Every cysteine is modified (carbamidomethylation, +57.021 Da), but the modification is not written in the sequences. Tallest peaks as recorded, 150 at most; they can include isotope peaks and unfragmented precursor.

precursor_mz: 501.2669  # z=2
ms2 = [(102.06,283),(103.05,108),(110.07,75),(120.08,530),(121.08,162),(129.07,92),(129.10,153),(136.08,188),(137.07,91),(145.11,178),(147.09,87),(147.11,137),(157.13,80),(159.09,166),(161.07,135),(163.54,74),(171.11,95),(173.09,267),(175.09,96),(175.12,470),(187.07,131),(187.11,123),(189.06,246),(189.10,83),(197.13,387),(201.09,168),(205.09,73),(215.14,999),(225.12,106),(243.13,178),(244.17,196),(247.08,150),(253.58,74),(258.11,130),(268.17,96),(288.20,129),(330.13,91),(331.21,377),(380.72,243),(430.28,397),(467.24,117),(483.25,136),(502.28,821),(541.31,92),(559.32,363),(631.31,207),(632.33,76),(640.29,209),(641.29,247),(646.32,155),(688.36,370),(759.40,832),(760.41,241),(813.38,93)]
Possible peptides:
  ELAEEVGVR | confident
Mods: none; Precursor mass error: +0.3 ppm; Explained intensity: 42%; Taxon: Physcomitrium patens; Order not fixed by the main ion series: E1-L2, G7-V8
Fragment matches: [(215.14, "a2"), (759.40, "y7"), (175.12, "y1"), (430.28, "y4"), (331.21, "y3"), (688.36, "y6"), (559.32, "y5"), (102.06, "a1"), (173.09, "internal AE-CO"), (243.13, "b2"), (201.09, "internal AE"), (225.12, "b2-H2O"), (541.31, "y5-H2O"), (330.13, "internal AEE")]

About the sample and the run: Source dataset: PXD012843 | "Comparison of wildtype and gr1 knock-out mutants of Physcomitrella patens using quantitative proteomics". The sample was sourced from Physcomitrium patens. Proteins were subjected to digestion with trypsin. Mass spectrometer Q Exactive, fragmentation HCD.